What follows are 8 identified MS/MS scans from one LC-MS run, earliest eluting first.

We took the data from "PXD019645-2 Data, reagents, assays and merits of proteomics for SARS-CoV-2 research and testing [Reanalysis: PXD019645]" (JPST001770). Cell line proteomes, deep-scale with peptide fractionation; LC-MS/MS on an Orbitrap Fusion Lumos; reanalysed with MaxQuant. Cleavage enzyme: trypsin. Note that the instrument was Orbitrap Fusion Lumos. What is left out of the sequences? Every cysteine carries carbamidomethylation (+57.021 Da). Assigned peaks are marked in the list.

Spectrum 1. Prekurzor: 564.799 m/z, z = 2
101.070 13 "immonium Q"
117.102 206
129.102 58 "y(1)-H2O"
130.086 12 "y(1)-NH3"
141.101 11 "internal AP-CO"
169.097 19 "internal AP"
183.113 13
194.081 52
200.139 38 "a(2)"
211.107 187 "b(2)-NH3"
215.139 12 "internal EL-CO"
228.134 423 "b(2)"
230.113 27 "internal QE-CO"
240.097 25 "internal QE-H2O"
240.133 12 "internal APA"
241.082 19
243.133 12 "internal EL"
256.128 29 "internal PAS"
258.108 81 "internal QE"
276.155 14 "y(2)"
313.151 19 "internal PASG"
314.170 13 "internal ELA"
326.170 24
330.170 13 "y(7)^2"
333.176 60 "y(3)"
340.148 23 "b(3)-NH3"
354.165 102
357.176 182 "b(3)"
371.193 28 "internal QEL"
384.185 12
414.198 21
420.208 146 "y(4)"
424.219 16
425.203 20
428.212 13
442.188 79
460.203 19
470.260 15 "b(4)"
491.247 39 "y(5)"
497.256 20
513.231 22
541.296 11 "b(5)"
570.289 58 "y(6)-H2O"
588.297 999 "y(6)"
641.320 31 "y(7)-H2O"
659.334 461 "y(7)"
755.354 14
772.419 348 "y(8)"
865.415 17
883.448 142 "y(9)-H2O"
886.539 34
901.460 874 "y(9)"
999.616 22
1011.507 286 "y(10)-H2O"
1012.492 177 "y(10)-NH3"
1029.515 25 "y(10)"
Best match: VQELAPASGEK
Assignment confidence: 0.99
Molecular formula: C48H81N13O18
Observed mass: 1127.583 Da

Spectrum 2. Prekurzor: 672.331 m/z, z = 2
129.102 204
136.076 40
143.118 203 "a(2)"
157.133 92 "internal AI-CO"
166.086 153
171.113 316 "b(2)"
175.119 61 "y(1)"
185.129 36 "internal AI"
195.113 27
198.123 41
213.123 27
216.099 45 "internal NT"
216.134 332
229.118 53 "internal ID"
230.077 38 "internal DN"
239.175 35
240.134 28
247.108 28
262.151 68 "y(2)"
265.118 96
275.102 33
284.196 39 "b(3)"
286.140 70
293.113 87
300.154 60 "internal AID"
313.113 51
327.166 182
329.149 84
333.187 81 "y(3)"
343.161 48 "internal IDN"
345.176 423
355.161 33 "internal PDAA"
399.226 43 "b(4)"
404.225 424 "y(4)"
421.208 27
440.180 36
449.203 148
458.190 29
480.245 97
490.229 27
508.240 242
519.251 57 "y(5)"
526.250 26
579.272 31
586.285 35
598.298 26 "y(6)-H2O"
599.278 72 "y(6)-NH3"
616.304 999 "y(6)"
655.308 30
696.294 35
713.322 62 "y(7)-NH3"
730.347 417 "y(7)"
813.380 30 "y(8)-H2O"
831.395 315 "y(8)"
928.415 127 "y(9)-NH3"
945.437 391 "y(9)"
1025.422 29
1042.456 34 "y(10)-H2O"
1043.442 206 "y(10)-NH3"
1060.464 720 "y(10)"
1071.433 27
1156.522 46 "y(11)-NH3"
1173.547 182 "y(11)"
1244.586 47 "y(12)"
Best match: VAIDNTNPDAASR
Assignment confidence: 0.99
Molecular formula: C54H90N18O22
Observed mass: 1342.647 Da

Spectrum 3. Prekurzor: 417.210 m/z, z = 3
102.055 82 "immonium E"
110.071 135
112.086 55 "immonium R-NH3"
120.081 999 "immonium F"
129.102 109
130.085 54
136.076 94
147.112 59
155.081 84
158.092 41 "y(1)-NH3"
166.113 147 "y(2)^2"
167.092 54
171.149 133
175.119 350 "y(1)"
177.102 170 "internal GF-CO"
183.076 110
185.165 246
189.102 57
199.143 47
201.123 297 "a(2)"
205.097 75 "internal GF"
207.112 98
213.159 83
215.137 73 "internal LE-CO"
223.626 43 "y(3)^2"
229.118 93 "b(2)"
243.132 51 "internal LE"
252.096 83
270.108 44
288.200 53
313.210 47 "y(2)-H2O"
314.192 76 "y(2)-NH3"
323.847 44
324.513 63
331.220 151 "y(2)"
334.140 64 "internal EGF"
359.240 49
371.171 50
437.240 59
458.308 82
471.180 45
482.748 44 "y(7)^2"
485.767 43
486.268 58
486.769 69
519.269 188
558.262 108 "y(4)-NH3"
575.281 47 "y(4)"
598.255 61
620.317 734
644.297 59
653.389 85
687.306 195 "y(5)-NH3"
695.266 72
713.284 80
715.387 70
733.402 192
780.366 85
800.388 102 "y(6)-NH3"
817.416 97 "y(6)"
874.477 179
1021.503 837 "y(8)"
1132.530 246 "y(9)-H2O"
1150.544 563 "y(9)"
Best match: VEGFLEEDRR
Assignment confidence: 0.99
Molecular formula: C53H84N16O19
Observed mass: 1248.608 Da

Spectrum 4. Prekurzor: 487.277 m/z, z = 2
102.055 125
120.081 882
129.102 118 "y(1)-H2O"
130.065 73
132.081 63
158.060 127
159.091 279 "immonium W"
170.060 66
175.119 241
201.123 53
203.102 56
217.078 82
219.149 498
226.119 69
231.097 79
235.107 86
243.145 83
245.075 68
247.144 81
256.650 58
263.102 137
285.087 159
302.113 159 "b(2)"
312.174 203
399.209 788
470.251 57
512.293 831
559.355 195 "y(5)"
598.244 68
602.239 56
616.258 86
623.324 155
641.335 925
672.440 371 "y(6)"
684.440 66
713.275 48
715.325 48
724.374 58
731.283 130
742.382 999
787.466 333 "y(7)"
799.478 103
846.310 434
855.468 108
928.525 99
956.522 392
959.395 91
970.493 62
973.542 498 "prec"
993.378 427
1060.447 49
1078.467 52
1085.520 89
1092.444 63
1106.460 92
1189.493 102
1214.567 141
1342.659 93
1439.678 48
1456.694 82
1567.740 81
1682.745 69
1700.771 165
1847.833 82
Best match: WDLGLNKK
Assignment confidence: 0.90
Molecular formula: C45H72N12O12
Observed mass: 972.539 Da

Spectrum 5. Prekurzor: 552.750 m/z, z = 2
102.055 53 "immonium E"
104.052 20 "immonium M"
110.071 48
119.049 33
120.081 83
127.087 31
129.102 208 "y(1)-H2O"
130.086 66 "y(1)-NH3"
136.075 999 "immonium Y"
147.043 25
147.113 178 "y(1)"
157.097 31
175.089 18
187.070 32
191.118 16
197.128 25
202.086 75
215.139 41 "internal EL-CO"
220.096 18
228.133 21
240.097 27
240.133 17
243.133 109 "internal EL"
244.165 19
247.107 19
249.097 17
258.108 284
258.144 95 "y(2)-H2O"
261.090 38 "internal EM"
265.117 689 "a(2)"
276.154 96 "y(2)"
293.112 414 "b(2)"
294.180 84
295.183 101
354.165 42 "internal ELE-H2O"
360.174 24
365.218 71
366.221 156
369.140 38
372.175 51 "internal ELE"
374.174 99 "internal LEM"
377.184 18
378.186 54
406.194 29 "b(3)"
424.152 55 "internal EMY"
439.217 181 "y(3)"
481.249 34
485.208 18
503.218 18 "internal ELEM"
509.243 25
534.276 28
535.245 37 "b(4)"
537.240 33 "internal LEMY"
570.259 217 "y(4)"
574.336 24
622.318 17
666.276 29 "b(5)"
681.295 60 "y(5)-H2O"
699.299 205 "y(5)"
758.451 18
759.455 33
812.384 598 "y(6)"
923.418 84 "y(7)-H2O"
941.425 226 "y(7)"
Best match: YELEMYEK
Assignment confidence: 0.99
Molecular formula: C50H73N9O17S
Observed mass: 1103.485 Da

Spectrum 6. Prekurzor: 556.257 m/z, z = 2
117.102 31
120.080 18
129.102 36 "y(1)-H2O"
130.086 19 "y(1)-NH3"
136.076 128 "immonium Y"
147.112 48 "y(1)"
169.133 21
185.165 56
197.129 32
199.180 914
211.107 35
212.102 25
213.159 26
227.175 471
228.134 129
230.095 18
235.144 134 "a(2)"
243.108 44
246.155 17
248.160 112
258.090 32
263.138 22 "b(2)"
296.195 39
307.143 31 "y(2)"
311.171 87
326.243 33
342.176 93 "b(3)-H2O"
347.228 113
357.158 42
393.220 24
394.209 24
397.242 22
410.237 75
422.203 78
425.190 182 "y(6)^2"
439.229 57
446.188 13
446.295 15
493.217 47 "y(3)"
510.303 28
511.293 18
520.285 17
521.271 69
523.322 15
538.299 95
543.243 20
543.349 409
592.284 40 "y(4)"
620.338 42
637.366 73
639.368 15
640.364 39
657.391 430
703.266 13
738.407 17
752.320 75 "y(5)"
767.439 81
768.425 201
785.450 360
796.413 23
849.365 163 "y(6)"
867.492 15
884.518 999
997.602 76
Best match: VYPCVWCK
Assignment confidence: 0.90
Molecular formula: C51H74N12O12S2
Observed mass: 1110.499 Da
Probable second peptide in the scan: LIVQNPVVTK (2+, m/z 555.85): b(2) 227.175, y(2) 248.160, b(3) 326.243, y(3) 347.228, y(4) 446.295, y(5) 543.349, y(6) 657.391, y(7) 785.450, y(8) 884.518, y(9) 997.602

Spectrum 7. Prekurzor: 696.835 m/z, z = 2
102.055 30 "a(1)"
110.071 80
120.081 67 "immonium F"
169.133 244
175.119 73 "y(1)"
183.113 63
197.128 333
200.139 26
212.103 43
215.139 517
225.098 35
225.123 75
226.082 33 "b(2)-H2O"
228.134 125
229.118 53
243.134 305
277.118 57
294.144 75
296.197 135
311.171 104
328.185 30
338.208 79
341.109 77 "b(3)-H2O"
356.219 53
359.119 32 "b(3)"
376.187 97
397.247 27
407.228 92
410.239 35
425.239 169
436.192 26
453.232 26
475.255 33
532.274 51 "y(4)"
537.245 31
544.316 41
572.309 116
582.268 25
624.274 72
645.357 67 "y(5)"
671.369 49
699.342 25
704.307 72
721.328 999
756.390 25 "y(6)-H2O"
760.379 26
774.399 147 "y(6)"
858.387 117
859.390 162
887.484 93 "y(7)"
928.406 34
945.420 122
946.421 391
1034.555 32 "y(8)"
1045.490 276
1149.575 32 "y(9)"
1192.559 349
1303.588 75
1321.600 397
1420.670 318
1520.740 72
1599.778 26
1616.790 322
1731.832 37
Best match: ENDFIEIELDR
Assignment confidence: 0.90
Molecular formula: C60H93N15O23
Observed mass: 1391.655 Da

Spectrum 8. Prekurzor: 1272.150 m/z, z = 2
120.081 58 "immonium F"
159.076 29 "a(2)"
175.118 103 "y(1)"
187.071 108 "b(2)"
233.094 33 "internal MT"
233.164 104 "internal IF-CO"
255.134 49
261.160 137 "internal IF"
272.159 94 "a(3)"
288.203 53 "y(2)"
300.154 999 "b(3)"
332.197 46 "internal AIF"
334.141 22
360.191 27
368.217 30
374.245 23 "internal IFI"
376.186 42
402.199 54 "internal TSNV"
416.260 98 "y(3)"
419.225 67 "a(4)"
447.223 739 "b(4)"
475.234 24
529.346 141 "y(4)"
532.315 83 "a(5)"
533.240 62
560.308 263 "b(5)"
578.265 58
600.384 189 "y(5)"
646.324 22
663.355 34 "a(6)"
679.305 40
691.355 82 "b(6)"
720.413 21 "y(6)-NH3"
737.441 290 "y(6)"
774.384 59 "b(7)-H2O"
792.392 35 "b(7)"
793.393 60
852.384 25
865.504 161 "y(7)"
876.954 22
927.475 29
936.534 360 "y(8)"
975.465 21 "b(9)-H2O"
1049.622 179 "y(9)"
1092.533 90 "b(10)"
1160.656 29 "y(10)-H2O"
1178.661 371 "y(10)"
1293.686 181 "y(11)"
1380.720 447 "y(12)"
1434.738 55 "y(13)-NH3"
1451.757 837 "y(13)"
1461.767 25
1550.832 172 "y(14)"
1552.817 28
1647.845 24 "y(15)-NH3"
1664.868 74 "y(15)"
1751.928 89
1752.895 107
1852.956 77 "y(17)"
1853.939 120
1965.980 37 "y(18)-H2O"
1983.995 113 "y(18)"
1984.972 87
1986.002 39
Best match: DAIFIMTSNVASDEIAQHALQLR
Assignment confidence: 0.99
Molecular formula: C110H179N31O36S
Observed mass: 2542.285 Da